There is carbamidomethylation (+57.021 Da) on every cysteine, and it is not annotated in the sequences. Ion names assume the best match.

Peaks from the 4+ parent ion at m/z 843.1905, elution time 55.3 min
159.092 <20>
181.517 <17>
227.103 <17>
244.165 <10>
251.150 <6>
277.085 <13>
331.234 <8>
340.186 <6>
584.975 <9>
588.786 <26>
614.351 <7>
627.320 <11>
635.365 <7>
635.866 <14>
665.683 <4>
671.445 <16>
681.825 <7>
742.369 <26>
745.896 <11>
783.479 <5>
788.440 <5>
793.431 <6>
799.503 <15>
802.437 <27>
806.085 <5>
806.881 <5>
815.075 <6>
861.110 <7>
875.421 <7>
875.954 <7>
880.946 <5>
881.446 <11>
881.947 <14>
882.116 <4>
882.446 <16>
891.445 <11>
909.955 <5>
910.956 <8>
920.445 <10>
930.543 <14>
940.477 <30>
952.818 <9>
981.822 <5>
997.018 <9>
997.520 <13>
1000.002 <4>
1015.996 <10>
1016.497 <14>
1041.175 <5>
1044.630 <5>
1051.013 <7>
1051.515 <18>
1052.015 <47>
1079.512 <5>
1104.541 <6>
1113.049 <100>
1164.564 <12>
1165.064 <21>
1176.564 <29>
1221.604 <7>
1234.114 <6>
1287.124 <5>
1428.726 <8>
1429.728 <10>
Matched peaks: 331.234 = y3 +ALK; 671.445 = y7; 799.503 = y8 +Q; 930.543 = y9 +M; 635.365 = y12++ +PEI; 880.946 = b16++; 1051.013 = b20++
Suggested sequence: LIVHAESDVVLGCHMVGPDAPEIMQGLAVALK, tentative
Neutral mass: 3368.733 Da

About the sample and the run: The sample was sourced from Chlamydomonas reinhardtii. Recorded for this sample: strain: CC-4422 (dhc1b-3, mt+); genotype: dhc1b-3 temperature-sensitive dynein-2 heavy chain mutant; material: cilia; treatment: 34 °C for 10 hours, in situ DSSO cross-linking; medium: Tris-acetate-phosphate (TAP); extract: DSSO cross-linked peptides, size exclusion chromatography fraction; fraction: SEC B2. Proteolysis was carried out with trypsin. Note that the instrument was Orbitrap Eclipse.